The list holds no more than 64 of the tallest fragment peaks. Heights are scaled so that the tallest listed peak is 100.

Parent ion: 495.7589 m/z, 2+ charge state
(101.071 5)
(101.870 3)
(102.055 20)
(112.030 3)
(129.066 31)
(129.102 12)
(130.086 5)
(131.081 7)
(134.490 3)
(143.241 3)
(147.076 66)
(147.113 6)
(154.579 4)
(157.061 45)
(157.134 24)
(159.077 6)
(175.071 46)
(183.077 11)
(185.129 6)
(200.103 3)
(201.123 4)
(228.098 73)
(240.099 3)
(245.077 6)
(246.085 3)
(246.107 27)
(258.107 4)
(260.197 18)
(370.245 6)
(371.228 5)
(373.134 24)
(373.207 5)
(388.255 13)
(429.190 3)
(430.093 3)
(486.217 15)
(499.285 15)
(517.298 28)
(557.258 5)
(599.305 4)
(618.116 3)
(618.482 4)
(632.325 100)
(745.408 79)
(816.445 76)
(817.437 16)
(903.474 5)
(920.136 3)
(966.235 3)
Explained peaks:
  147.113 y1
  260.197 y2
  388.255 y3
  517.298 y4
  632.325 y5
  745.408 y6
  373.207 y6^2
  816.445 y7
  903.474 y8
  175.071 b2
  246.107 b3
  129.102 y1-H2O
  130.086 y1-NH3
  370.245 y3-H2O
  371.228 y3-NH3
  499.285 y4-H2O
  157.061 b2-H2O
  228.098 b3-H2O
  147.076 a2
  131.081 int. SA-CO
  157.134 int. AL-CO
  159.077 int. SA
  185.129 int. AL
  240.099 int. EQ-H2O
  245.077 int. DE
  258.107 int. EQ
  373.134 int. DEQ
  486.217 int. LDEQ
  101.071 immonium Q
  102.055 immonium E
Best candidate: SSALDEQLK - confident, 99%
PTMs: none; Elemental formula: C41H71N11O17; Precursor mass error: +0.3 ppm; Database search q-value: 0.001; From protein: Troponin T (TNT, Q9XZ71); Residues: 43-51; Protein's organism: Periplaneta americana; Order taken from the database: none

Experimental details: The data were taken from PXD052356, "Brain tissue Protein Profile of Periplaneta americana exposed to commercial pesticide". Organism: Periplaneta americana. Proteome of brain tissue from American cockroaches killed by exposure to a commercial pesticide (Laxman Rekha) was profiled to identify proteins expressed under pesticide stress. A single pooled brain lysate from treated insects was analysed. Recorded for this sample: material: brain tissue; treatment: commercial pesticide (Laxman Rekha). Digestion was done with trypsin. Instrument used: Q Exactive. Fragmentation used: HCD.